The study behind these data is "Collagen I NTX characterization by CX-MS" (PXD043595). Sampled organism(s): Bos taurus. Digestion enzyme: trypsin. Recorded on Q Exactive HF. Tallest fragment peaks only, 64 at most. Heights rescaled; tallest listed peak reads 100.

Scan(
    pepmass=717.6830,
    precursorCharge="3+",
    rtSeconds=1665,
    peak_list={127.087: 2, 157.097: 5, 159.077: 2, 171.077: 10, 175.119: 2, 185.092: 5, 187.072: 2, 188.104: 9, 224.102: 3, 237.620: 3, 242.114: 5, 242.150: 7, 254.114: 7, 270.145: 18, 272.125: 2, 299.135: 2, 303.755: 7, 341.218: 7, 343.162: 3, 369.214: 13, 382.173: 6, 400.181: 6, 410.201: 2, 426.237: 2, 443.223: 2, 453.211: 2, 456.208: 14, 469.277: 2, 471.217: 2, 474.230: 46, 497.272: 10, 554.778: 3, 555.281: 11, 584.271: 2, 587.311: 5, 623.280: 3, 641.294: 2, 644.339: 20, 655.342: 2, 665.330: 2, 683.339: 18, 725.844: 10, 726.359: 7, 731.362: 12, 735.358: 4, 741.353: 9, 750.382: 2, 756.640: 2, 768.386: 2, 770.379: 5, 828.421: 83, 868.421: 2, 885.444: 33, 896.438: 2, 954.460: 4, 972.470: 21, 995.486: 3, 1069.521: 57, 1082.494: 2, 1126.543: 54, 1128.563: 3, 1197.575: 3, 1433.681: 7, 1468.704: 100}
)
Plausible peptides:
#1 GEP[Oxidation]GVVGAP[Oxidation]GTAGPSGPSGLP[Oxidation]GER - 70%
Peak labels:
157.097	int(GV)
159.077	a2
171.077	int(P[Oxidation]G)
175.119	y1
185.092	int(AP[Oxidation])
187.072	b2
237.620	y4²⁺
242.114	int(GAP[Oxidation])
270.145	int(P[Oxidation]GV)
272.125	a3
299.135	int(GAP[Oxidation]G)
343.162	int(AP[Oxidation]GT)
369.214	int(P[Oxidation]GVV)
400.181	int(P[Oxidation]GTAG)
426.237	int(P[Oxidation]GVVG)
443.223	y9²⁺
456.208	b5
474.230	y4
497.272	int(P[Oxidation]GVVGA)
554.778	y12-H2O²⁺
555.281	b6
587.311	y5
644.339	y6
655.342	a8
665.330	b8-H2O
683.339	b8
725.844	y16-H2O²⁺
731.362	y7
770.379	y17²⁺
828.421	y8
868.421	y9-NH3
885.444	y9
954.460	b11
972.470	y10
1069.521	y11
1082.494	b13
1126.543	y12
1197.575	y13
1468.704	y16